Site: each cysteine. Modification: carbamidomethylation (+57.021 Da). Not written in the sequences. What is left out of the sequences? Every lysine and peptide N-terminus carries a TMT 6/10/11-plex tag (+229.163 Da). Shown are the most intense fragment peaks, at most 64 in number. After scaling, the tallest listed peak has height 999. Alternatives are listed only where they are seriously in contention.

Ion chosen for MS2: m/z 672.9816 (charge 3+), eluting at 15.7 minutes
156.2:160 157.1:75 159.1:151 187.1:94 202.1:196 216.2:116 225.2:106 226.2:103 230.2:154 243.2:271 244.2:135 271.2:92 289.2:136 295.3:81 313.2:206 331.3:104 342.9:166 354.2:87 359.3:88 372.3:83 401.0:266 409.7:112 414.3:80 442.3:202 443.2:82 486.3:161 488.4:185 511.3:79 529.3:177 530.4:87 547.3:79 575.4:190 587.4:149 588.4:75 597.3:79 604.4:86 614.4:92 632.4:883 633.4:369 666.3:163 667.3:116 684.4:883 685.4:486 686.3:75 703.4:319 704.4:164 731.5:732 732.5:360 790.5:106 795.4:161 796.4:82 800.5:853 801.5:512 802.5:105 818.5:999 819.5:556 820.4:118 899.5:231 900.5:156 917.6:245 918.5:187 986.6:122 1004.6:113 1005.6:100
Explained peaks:
* 156.2 = y1+
* 243.2 = y2+
* 372.3 = y3+
* 486.3 = y4+
* 587.4 = y5+
* 684.4 = y6+
* 342.9 = y6++
* 359.3 = b1+
* 488.4 = b2+
* 575.4 = b3+
* 632.4 = b4+
* 731.5 = b5+
* 818.5 = b6+
* 917.6 = b7+
* 1004.6 = b8+
* 225.2 = y2-H2O+
* 354.2 = y3-H2O+
* 795.4 = y7-NH3+
* 614.4 = b4-H2O+
* 800.5 = b6-H2O+
* 986.6 = b8-H2O+
* 331.3 = a1+
* 547.3 = a3+
* 604.4 = a4+
* 703.4 = a5+
* 790.5 = a6+
* 899.5 = y8+ or b7-H2O+
* 588.4 = y5+ isotope
* 633.4 = b4+ isotope
* 685.4 = y6+ isotope
* 732.5 = b5+ isotope
* 796.4 = y7-NH3+ isotope
* 801.5 = b6-H2O+ isotope
* 819.5 = b6+ isotope
Top hit: EESGVSVSNSQPTNESH
Probability correct: 99%
Calculated monoisotopic mass: 2015.9235 Da
Matched intensity: 72%
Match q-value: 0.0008
Protein match: Equilibrative nucleoside transporter 1 (SLC29A1, Q99808)
Protein positions: 264-280
Organism: Homo sapiens
Measured neutral mass: 2015.923 Da

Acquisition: The sample under study is from Homo sapiens. Protein digestion was performed with trypsin. Note that the data were acquired on Orbitrap Fusion with HCD fragmentation. Expect fragment mass errors of up to 0.5 m/z.